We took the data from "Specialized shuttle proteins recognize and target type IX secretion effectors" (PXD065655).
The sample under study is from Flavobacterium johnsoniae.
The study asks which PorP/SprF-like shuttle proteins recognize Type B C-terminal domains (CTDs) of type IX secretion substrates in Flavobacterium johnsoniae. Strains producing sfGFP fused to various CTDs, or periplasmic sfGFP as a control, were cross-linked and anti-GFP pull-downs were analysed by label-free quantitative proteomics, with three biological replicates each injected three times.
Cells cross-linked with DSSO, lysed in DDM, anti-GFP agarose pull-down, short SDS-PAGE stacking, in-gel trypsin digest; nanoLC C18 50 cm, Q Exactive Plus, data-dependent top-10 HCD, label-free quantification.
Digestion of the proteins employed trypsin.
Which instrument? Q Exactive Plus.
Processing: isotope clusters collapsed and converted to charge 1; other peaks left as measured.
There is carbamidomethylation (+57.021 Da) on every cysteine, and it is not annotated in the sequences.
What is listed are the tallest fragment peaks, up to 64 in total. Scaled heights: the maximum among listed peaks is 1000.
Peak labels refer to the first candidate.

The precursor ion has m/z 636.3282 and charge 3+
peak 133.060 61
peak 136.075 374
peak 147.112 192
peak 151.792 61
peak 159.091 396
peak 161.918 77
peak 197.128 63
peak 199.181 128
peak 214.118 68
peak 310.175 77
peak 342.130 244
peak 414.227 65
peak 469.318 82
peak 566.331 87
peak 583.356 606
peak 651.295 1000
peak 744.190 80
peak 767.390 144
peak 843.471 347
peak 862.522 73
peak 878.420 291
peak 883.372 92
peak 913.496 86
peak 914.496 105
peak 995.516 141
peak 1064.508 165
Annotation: Imm-Y (136.075), y1 (147.112), Imm-W (159.091), y2 (310.175), int PDE (342.130), b5 (469.318), b6-NH3 (566.331), b6 (583.356), y5 (651.295), b8 (843.471), y7 (878.420), y8 (1064.508)
Top candidate: KLGGLNPYWNIPDEYK (fairly confident, 90%)
Modified residues: none; Chemical formula: C90H131N21O25; Error: +0.1 ppm; Cleavages seen: 7 of 15; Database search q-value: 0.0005; From protein: Protein involved in gliding motility SprC (SAMN05444388_108160, A0A1M5RIS8); Neutral mass: 1905.963 Da; Termini: one end was not made by the enzyme; Residues whose order the peaks leave open: K1-L5, P7-Y8, N10-I11, P12-E14